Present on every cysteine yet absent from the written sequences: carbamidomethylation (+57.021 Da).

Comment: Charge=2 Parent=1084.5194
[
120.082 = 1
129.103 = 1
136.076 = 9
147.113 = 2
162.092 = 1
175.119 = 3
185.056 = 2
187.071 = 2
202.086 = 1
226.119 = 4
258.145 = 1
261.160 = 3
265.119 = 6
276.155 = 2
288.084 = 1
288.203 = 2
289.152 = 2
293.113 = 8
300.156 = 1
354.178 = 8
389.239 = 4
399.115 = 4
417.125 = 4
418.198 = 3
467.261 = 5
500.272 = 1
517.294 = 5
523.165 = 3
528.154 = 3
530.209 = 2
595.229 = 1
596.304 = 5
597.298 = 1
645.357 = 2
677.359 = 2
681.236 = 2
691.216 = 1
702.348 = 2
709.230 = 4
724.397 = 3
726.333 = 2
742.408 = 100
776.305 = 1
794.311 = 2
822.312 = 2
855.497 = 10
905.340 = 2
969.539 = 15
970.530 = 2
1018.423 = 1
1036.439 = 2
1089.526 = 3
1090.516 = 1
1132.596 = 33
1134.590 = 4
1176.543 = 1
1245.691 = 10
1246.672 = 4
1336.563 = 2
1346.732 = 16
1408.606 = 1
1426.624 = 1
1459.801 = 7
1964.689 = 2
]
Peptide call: YEN(deam)DGELTLYNIPQQLEK
P(correct): 0.98
PTMs: deamidation on N3
Error: -3.6 ppm
Cleavages seen: 14 of 17
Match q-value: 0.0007
Species: Drosophila melanogaster
Fragment annotation: 129.103: y1-H2O; 136.076: immonium Y; 147.113: y1; 187.071: int(GE); 226.119: int(PQ); 258.145: y2-H2O; 265.119: a2; 276.155: y2; 288.084: int(N(deam)DG); 293.113: b2; 300.156: int(GEL); 354.178: int(PQQ); 389.239: y3; 417.125: int(EN(deam)DG); 467.261: int(IPQQ); 500.272: y4-NH3; 517.294: y4; 523.165: b4; 596.304: int(PQQLE); 645.357: y5; 681.236: a6; 691.216: b6-H2O; 709.230: b6; 724.397: y6-H2O; 742.408: y6; 822.312: b7; 855.497: y7; 905.340: b8-H2O; 969.539: y8; 1018.423: b9-H2O; 1036.439: b9; 1132.596: y9; 1245.691: y10; 1346.732: y11; 1408.606: b12-H2O; 1426.624: b12; 1459.801: y12

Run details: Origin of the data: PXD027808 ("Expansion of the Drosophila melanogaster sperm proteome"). The specimen is from Drosophila melanogaster. Conditions of this sample: strain: w1118; material: sperm from seminal vesicles; time: 7 days old; medium: cornmeal medium. The digestion used trypsin. Acquisition instrument: Q Exactive.